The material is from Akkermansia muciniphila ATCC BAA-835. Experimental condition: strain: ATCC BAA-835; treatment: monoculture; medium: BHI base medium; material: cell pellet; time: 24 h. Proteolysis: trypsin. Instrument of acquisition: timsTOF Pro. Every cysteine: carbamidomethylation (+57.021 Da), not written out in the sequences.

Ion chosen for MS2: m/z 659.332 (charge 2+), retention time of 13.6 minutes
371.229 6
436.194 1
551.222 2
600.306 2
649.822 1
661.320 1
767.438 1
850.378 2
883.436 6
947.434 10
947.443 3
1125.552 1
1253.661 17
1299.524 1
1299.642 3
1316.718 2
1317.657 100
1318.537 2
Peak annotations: y3 (436.194), y4 (551.222), y6 (850.378), y7 (947.443), b3 (371.229), b6 (767.438), y5-CH4SO (600.306), y7-CH4SO (883.436), b9-H2O (1125.552), precursor (1317.657)
Peptide matches: {"KLEPWIDNM(ox)R": "90%"}
PTMs: oxidation on M9 | Chemical formula: C58H92N16O17S | Matched intensity: 77% | Protein match: Thioredoxin domain (Amuc_1841, B2UN47) | Location: 298-307 | Species: Akkermansia muciniphila | Neutral mass: 1316.649 Da